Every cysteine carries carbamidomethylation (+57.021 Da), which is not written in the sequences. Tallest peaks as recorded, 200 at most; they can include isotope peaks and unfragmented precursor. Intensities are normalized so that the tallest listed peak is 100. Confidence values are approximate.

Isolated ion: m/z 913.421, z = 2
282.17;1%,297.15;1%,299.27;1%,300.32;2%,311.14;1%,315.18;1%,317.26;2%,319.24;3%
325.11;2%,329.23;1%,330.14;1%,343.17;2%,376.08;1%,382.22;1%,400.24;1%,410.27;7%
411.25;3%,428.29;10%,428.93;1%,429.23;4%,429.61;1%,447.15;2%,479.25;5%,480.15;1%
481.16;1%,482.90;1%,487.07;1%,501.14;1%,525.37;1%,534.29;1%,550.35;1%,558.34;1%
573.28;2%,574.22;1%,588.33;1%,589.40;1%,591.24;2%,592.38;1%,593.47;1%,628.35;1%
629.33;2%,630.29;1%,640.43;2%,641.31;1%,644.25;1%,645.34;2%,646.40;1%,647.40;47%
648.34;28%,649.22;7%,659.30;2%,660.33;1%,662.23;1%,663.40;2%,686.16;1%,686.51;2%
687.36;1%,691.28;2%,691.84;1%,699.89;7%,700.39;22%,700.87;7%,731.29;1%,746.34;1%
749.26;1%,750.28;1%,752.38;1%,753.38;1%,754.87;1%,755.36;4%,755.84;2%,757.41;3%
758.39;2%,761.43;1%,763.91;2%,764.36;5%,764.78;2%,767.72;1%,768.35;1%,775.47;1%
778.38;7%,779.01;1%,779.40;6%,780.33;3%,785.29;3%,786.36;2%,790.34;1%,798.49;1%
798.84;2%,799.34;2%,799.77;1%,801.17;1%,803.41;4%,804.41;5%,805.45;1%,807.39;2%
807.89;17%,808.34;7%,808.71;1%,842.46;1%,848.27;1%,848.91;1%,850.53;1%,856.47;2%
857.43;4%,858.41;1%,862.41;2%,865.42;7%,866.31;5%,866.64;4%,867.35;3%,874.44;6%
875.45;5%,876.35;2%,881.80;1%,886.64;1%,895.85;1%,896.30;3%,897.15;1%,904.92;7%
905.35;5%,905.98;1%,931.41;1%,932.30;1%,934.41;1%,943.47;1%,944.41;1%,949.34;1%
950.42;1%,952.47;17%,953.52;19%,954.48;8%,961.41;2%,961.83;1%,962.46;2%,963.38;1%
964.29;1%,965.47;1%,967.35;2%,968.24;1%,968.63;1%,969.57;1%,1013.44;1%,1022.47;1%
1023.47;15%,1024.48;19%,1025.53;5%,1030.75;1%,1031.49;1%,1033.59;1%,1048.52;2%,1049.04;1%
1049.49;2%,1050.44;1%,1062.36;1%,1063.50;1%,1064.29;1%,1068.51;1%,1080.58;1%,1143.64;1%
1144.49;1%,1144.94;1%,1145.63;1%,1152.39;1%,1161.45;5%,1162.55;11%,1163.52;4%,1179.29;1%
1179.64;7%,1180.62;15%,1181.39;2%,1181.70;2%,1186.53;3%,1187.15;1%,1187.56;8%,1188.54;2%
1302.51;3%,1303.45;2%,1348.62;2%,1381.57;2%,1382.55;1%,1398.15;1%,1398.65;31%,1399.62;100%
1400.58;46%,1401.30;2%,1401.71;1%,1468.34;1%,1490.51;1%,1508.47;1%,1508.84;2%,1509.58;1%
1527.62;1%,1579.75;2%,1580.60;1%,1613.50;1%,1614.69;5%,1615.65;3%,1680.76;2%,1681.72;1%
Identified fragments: y6 = 647.40; y13 = 1398.65; y9 = 952.47; y10 = 1023.47; b11-NH3 = 1162.55; b4 = 428.29; y7 = 778.38; b11 = 1179.64; b4-H2O = 410.27; y8 = 865.42; y13^2+ = 699.89; b8 = 874.44; y4 = 479.25; b11-NH3 iso1 = 1163.52; b7 = 803.41; b8-NH3 = 857.43; y11 = 1186.53; y3 = 319.24; b6 = 640.43; b8-H2O = 856.47; b10 = 1048.52; y15^2+ = 807.39; b8-NH3 iso1 = 858.41; y4 iso1 = 480.15; b6 iso1 = 641.31
Rank 1: LVSQPDYASSMPACATK
Certainty: near certain, 99%
Competing matches: none
PTMs: only the fixed ones
Molecular formula: C77H124N20O27S2
Calculated monoisotopic mass: 1824.8386 Da
Matched intensity: 27%
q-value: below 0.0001
Protein match: Mitochondrial phosphate carrier protein (AB1Y20_000962, A0AB34K9N9)
Species: Prymnesium parvum
Residues whose order the peaks leave open: L1-V2, S3-Q4, P5-D6, P12-A13, A15-K17

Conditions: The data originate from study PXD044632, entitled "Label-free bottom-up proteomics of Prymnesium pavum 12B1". The material is from Prymnesium parvum. Sample details: strain: 12B1; material: lyophilized cell pellet; extract: tryptic peptides (urea/SDS lysate). Protease for the digest: trypsin. Which instrument and fragmentation? Orbitrap Fusion and CID. Fragment tolerance: 0.5 m/z.